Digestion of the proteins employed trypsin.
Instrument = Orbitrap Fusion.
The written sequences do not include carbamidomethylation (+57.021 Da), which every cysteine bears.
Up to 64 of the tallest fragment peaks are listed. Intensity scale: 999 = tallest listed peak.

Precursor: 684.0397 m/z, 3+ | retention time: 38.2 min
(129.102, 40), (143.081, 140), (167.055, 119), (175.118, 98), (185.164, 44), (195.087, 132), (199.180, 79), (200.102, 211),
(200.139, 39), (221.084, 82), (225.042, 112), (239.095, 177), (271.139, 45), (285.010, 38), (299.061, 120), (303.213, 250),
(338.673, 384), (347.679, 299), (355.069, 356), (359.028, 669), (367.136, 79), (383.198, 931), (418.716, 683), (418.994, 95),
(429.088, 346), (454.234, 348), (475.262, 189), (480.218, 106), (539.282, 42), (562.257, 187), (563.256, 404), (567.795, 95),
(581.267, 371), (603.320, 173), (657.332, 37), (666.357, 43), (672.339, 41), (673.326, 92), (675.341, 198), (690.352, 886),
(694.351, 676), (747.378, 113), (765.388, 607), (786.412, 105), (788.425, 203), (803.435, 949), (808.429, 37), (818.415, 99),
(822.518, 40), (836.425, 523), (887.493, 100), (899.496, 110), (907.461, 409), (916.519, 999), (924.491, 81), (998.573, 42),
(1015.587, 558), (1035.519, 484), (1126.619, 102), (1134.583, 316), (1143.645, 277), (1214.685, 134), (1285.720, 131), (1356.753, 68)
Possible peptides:
#1 HGGDLTLAAAQVLLSQGDRK, very high, 99%
Elemental formula: C87H148N28O29
Error: +0.3 ppm
Backbone bonds with an ion: 15 of 19
Order not shown by the fragments: H1-G2, G3-D4, G17-D18, R19-K20
Fragment matches:
| m/z | ion |
|---|---|
| 303.213 | y2+ |
| 475.262 | y4+ |
| 603.320 | y5+ |
| 690.352 | y6+ |
| 803.435 | y7+ |
| 916.519 | y8+ |
| 1015.587 | y9+ |
| 1143.645 | y10+ |
| 1214.685 | y11+ |
| 1285.720 | y12+ |
| 1356.753 | y13+ |
| 195.087 | b2+ |
| 367.136 | b4+ |
| 480.218 | b5+ |
| 581.267 | b6+ |
| 694.351 | b7+ |
| 347.679 | b7++ |
| 765.388 | b8+ |
| 383.198 | b8++ |
| 836.425 | b9+ |
| 418.716 | b9++ |
| 907.461 | b10+ |
| 454.234 | b10++ |
| 1035.519 | b11+ |
| 1134.583 | b12+ |
| 567.795 | b12++ |
| 788.425 | b16++ |
| 129.102 | y1-H2O+ |
| 672.339 | y6-H2O+ |
| 673.326 | y6-NH3+ |
| 786.412 | y7-NH3+ |
| 899.496 | y8-NH3+ |
| 1126.619 | y10-NH3+ |
| 563.256 | b6-H2O+ |
| 338.673 | b7-H2O++ |
| 747.378 | b8-H2O+ |
| 818.415 | b9-H2O+ |
| 808.429 | b17-NH3++ |
| 666.357 | a7+ |
| 143.081 | internal-AA |
| 200.102 | internal-AQ |
| 271.139 | internal-AAQ |